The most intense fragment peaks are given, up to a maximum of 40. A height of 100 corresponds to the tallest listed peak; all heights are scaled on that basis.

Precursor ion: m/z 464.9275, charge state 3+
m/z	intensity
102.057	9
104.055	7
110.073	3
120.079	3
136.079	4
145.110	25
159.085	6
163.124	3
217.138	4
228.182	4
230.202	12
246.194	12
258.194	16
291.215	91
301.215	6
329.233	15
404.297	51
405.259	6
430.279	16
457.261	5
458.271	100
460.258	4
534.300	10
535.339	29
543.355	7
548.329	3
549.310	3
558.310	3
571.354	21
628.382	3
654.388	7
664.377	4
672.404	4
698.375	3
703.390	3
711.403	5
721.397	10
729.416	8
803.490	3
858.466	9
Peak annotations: y1 +K(+144.10) (291.215), y2 +L (404.297), y3 +M (535.339), y4 +E (664.377), y5 +G (721.397), b1 +(+144.10)-I (258.194), b2 +A (329.233), b3 +E (458.271), b4 +I (571.354), b5 +T (672.404), b6 +G (729.416), b7 +E (858.466), y5-18 (703.390), b5-18 (654.388), b6-18 (711.403), a1 (230.202), a3 (430.279), imm(M) (104.055), whole tag (145.110)
Sequence: (+144.10)-IAEITGEMLK(+144.10)
Chance of being right: 0.90
Alternative assignments: -
Elemental formula: C56[13C]6H109N13[15N]2O18S; Calculated mass: 1391.7938 Da; Mass error: -23.7 ppm; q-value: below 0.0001

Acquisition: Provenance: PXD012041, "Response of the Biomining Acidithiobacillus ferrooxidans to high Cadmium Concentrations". The biological material was derived from Acidithiobacillus ferrooxidans ATCC 53993. Conditions of this sample: strain: ATCC 53993; material: cells; itraq mix: control (114), adapted to 100 mM CdSO4 (115), 60 min shock in 75 mM CdSO4 (116). Digestion of the proteins employed trypsin. The data come from TripleTOF 5600.